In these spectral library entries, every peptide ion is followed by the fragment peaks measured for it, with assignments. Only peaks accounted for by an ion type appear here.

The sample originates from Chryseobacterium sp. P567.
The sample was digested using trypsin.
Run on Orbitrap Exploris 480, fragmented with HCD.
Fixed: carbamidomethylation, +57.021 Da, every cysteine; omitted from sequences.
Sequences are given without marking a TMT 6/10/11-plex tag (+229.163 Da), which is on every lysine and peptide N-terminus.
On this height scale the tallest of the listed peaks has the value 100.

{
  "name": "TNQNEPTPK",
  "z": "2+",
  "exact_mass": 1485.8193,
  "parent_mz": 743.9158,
  "MZ": [230.1701, 243.1091, 303.2226, 331.2179, 376.2755, 417.2672, 445.2608, 473.3286, 545.3240, 573.3193, 574.3748, 653.4177, 659.3667, 671.4288, 687.3619, 734.9115, 735.4043, 782.4603, 788.4091, 799.3787, 800.4711, 816.4036, 897.4884, 913.4556, 914.5162, 986.5102, 996.4916, 997.4744, 1014.5047, 1025.5413, 1042.5802, 1139.5912, 1156.6160],
  "rel_int": [53, 2, 6, 19, 8, 4, 14, 100, 11, 19, 7, 5, 6, 75, 22, 27, 54, 8, 25, 5, 9, 69, 2, 7, 13, 12, 4, 4, 26, 3, 4, 2, 11],
  "assignment": ["cleaved tag", "int. NQ", "a1", "b1", "y1", "a2", "b2", "y2", "a3", "b3", "y3", "y4-H2O", "a4", "y4", "b4", "prec-H2O 2+", "prec-NH3 2+", "y5-H2O", "a5", "b5-NH3", "y5", "b5", "y6-NH3", "b6", "y6", "a7", "b7-H2O", "b7-NH3", "b7", "y7-NH3", "y7", "y8-NH3", "y8"]
}
How sure: 0.99

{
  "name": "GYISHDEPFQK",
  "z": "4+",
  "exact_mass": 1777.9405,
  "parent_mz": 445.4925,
  "MZ": [110.0711, 120.0807, 136.0756, 197.1036, 225.0982, 227.1028, 230.1702, 244.1566, 245.0768, 253.0932, 287.1909, 322.1151, 324.1190, 340.1250, 342.1298, 359.2502, 376.2759, 382.1351, 385.2133, 394.2191, 422.2608, 442.7263, 450.2553, 451.7323, 469.1651, 479.1879, 486.3258, 487.3078, 504.3346, 507.2483, 516.2535, 535.3443, 555.7746, 563.3392, 564.7800, 622.3761, 632.3606, 650.3710, 759.4362, 769.4213, 787.4291, 902.4568, 1031.4987],
  "rel_int": [42, 100, 1, 2, 4, 6, 18, 6, 2, 9, 3, 1, 1, 5, 11, 2, 82, 2, 7, 13, 3, 5, 18, 91, 2, 2, 3, 52, 42, 10, 77, 4, 4, 18, 34, 3, 10, 40, 5, 2, 9, 5, 3],
  "assignment": ["immonium H", "immonium F", "immonium Y", "int. SH-CO", "int. SH", "int. EP", "cleaved tag", "y2-NH3 2+", "int. DE", "int. HD", "b1", "int. SHD-H2O", "int. DEP-H2O", "int. SHD", "int. DEP", "y1-NH3", "y1", "int. HDE", "b5-H2O 2+", "b5 2+", "a2", "b6-H2O 2+", "b2", "b6 2+", "int. SHDE", "int. HDEP", "y2-H2O", "y2-NH3", "y2", "b7-H2O 2+", "b7 2+", "a3", "b8-H2O 2+", "b3", "b8 2+", "a4", "b4-H2O", "b4", "a5", "b5-H2O", "b5", "b6", "b7"]
}
How sure: 0.99

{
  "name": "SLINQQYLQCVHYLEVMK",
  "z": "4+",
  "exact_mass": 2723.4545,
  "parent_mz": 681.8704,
  "MZ": [110.0711, 136.0756, 230.1702, 242.1499, 243.1086, 273.1351, 301.1295, 317.2021, 376.2756, 397.1659, 402.1794, 402.2906, 430.2860, 507.3159, 515.3752, 543.3700, 574.8201, 606.3842, 657.4135, 704.3691, 704.8702, 735.4265, 759.3931, 759.8909, 785.4710, 824.9434, 825.4415, 848.5104, 896.5031, 906.4709, 906.9732, 913.5284, 1011.5734, 1148.6327],
  "rel_int": [60, 61, 29, 9, 16, 6, 10, 17, 60, 8, 7, 12, 100, 51, 11, 83, 10, 32, 47, 6, 7, 34, 7, 16, 23, 11, 19, 41, 6, 8, 15, 16, 33, 24],
  "assignment": ["immonium H", "immonium Y", "cleaved tag", "int. LQ", "int. NQ", "int. HY-CO", "int. HY", "b1", "y1", "int. CVH", "int. LQC", "a2", "b2", "y2", "a3", "b3", "y7 2+", "y3", "b4", "y9 2+", "y9 2+ M+1", "y4", "y10-H2O 2+", "y10-NH3 2+", "b5", "y11 2+", "y11 2+ M+1", "y5", "b6-NH3", "y12 2+", "y12 2+ M+1", "b6", "y6", "y7"]
}
How sure: 0.99